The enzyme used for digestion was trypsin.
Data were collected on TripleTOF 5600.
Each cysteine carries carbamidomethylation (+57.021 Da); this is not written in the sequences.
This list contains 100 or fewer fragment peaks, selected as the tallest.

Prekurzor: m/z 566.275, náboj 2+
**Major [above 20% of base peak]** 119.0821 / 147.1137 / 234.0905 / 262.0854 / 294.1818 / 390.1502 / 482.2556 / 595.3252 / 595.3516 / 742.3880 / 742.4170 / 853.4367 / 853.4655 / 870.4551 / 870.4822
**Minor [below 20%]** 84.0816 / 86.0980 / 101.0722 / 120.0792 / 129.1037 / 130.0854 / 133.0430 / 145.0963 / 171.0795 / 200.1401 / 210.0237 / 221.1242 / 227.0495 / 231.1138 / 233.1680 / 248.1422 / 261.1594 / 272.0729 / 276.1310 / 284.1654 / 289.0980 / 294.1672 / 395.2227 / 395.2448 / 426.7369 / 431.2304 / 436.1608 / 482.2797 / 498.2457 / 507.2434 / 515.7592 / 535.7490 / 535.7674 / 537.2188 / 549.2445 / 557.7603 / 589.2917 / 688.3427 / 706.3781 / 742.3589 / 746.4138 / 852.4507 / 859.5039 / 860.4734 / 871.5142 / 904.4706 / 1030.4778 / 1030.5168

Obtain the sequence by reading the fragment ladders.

With a charge of 2+, the precursor at m/z 566.275 amounts to 1130.535 Da as a neutral molecule.

With water plus a proton (19.018) as the starting point, the y ladder from the C-terminus reads:
y1 147.1137: +128.0959 = K
y2 294.1818: +147.0681 = F
y3 395.2227: +101.0409 = T
y4 482.2556: +87.0329 = S
y5 595.3516: +113.0960 = L/I
y6 742.4170: +147.0654 = F
y7 870.4822: +128.0652 = Q
y8 1030.5168: +160.0346 = C(+57.02)
Between the last y ion and the whole peptide (MH+): 101.03 = T

From the N-terminus, the b series, with one proton (1.007) as its origin:
b2 262.0854: +261.0781 = tentatively C(+57.02) + T, or M(+15.99) + N, order unknown
b3 390.1502: +128.0648 = Q
b4 537.2188: +147.0686 = F

The assignment is TCQFLSTFK, and calculation gives its mass as 1130.543 Da. Note that the steps do not separate L from I.

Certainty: 0.99
Fragment ions: y1 (147.1137), y2 (294.1818), y3 (395.2227), y4 (482.2556), y5 (595.3516), y6 (742.4170), y7 (870.4822), y8 (1030.5168), y8^2 (515.7592), b2 (262.0854), b3 (390.1502), b4 (537.2188), y1-H2O (129.1037), y1-NH3 (130.0854), y7-H2O (852.4507), y7-NH3 (853.4367), y7-H2O^2 (426.7369), y8-NH3^2 (507.2434), a2 (234.0905), precursor-NH3^2 (557.7603), internal FL-CO (233.1680), internal FL (261.1594), internal CQ (289.0980), imm(K-NH3) (84.0816), imm(L/I) (86.0980), imm(Q) (101.0722), imm(F) (120.0792), imm(C(cam)) (133.0430)